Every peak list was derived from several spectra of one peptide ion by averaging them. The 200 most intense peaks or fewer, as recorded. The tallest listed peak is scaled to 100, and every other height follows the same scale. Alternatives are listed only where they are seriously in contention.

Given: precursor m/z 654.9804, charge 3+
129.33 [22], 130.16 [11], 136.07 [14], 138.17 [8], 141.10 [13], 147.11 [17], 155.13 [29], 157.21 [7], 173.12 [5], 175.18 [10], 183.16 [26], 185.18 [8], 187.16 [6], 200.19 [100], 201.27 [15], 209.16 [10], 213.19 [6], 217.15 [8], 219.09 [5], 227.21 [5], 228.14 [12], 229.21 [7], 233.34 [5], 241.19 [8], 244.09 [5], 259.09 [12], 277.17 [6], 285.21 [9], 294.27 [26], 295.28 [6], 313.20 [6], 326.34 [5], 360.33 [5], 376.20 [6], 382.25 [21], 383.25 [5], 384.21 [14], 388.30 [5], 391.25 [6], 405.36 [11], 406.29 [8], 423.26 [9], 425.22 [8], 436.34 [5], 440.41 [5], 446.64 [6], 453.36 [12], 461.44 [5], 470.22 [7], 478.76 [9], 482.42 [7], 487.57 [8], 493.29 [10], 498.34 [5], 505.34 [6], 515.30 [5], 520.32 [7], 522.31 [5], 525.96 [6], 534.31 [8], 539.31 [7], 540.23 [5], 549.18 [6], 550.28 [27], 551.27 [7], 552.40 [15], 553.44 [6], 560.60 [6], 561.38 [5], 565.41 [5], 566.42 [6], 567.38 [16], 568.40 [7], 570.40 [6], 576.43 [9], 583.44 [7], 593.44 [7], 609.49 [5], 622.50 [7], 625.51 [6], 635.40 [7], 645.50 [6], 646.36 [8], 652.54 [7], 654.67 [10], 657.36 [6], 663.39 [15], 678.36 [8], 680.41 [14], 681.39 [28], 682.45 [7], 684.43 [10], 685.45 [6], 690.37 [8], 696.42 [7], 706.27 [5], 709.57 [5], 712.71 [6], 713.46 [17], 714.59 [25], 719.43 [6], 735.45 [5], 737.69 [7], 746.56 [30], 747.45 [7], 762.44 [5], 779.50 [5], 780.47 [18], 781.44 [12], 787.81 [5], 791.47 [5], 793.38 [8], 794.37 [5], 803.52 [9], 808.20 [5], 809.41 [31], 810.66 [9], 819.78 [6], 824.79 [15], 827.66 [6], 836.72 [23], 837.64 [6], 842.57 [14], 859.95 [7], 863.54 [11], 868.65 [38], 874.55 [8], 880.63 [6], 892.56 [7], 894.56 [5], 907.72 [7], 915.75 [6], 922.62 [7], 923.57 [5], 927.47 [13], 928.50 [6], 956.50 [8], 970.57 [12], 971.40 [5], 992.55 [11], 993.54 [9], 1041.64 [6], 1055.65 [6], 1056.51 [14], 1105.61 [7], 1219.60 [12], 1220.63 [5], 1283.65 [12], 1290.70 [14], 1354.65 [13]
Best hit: NLPFHANIEM[+15.9949]VEEEFK [99%]
Modified residues: oxidation on M10
Chemical formula: C88H131N21O28S
Theoretical neutral mass: 1961.9193 Da
Bond coverage: 12 of 15
Residues whose order the peaks leave open: N1-L2, P3-F4, N7-I8
Fragment matches: 147.11 -> y1, 294.27 -> y2, 423.26 -> y3, 552.40 -> y4, 681.39 -> y5, 780.47 -> y6, 927.47 -> y7, 1056.51 -> y8, 1283.65 -> y10, 1354.65 -> y11, 746.56 -> y12^2, 868.65 -> y14^2, 228.14 -> b2, 680.41 -> b6, 534.31 -> y4-18, 200.19 -> a2, 663.39 -> y5-18 or b6-17, 553.44 -> y4 13C, 682.45 -> y5 13C, 928.50 -> y7 13C

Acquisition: The sample was prepared from Zea mays. Fragmented by HCD. MS2 resolution: low (0.5 m/z tolerance).